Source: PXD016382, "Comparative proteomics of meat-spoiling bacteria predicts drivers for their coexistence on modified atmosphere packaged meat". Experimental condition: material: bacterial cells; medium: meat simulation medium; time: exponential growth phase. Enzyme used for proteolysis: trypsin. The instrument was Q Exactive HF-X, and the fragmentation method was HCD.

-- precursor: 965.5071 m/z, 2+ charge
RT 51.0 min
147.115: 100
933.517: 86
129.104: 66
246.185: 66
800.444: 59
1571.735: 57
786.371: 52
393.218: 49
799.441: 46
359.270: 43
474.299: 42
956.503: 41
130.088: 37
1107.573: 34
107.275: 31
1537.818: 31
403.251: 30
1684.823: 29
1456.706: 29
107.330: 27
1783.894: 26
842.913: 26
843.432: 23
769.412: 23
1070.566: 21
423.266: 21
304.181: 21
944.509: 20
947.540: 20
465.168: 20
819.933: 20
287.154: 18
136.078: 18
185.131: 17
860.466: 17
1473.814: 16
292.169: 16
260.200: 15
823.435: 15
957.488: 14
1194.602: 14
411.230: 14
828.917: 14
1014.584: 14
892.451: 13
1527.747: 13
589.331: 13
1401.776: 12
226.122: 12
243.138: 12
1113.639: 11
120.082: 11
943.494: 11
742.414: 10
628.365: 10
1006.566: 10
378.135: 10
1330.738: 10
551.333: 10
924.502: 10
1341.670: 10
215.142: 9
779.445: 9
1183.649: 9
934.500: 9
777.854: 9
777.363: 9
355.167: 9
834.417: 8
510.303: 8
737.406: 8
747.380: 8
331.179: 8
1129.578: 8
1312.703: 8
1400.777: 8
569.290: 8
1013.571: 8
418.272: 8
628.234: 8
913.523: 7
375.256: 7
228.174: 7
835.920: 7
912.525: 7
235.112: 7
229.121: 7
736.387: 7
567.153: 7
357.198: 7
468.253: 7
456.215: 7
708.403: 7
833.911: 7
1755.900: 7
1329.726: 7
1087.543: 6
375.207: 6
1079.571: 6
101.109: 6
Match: FRVPQNTTYSFDDLVK (very high, 99%)
Error: +18.9 ppm; Protein's organism: Carnobacterium divergens; Order not shown by the fragments: F1-R2, P4-Q5
Matched peaks:
147.115  y1
246.185  y2
359.270  y3
474.299  y4
589.331  y5
823.435  y7
1087.543  y9
1527.747  y13
304.181  b2
403.251  b3
628.365  b5
742.414  b6
944.509  b8
1107.573  b9
1194.602  b10
1341.670  b11
1456.706  b12
1571.735  b13
786.371  b13++
1684.823  b14
842.913  b14++
1783.894  b15
892.451  b15++
129.104  y1-H2O
130.088  y1-NH3
228.174  y2-H2O
287.154  b2-NH3
777.363  b13-H2O++
777.854  b13-NH3++
833.911  b14-H2O++
375.256  a3
1079.571  a9
1755.900  a15
956.503  precursor-H2O++
226.122  int(PQ)
229.121  int(DL)
235.112  int(SF)
378.135  int(FDD)
465.168  int(SFDD)
101.109  imm. K
120.082  imm. F
136.078  imm. Y
834.417  b14-H2O++ M+1
Probable co-eluting peptide: KYTPQEISAM(ox)TLQYLK (2+, m/z 965.52): y2 260.200, b2 292.169, b3 393.218, y3 423.266, b6 747.380, b7 860.466, y9 1070.566, y10 1183.649, y11 1312.703, y13 1537.818